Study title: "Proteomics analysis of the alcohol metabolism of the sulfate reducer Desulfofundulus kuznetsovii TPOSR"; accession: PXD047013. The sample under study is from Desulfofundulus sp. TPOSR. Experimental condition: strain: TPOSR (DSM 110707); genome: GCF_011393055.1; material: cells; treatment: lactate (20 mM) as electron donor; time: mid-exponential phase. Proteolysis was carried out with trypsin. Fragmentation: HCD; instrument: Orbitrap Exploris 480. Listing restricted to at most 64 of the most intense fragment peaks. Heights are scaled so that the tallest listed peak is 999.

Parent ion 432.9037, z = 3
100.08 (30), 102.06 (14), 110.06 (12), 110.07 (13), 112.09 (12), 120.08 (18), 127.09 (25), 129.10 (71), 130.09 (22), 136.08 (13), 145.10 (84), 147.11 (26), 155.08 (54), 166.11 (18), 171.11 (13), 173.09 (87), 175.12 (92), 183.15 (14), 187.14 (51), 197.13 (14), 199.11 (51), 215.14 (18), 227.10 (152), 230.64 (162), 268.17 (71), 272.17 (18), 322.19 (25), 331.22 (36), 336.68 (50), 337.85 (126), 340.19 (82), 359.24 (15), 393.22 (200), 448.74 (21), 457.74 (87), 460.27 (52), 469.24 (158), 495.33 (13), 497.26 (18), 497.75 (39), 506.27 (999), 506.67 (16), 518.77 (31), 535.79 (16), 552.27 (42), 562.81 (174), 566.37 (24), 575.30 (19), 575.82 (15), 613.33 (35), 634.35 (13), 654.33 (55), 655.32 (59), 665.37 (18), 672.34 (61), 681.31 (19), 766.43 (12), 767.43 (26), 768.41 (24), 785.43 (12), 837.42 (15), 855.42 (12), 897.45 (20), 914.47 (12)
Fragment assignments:
y1 +R: 175.12
y2 +R: 331.22
y2(2+): 166.11
y3 +E: 460.27
y3(2+): 230.64
y5 +PD: 672.34
y5(2+): 336.68
y6 +L: 785.43
y6(2+): 393.22
y7 +E: 914.47
y7(2+): 457.74
y8(2+) +P: 506.27
y8(3+): 337.85
y9(2+) +L: 562.81
y10(2+) +T: 613.33
b2 +AT: 173.09
y5-H2O: 654.33
y5-NH3: 655.32
y6-NH3: 768.41
y7-NH3: 897.45
y7-H2O(2+): 448.74
y8-H2O(2+): 497.26
y8-NH3(2+): 497.75
b2-H2O: 155.08
b3-H2O: 268.17
a2: 145.10
TL-CO internal: 187.14
TL-H2O internal: 197.13
PE-CO internal: 199.11
TL internal: 215.14
PE internal: 227.10
LPE internal: 340.19
PELPD internal: 552.27
PELPDE internal: 681.31
Imm-E: 102.06
Imm-R-NH3: 112.09
Likeliest peptide: ATLPELPDERR (99%)
Formula: C55H93N17O19; Bonds covered: 9 of 10; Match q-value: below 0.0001; Protein match: Aspartyl/glutamyl-tRNA(Asn/Gln) amidotransferase subunit B (gatB, A0A1M6ITQ7); Residues: 296-306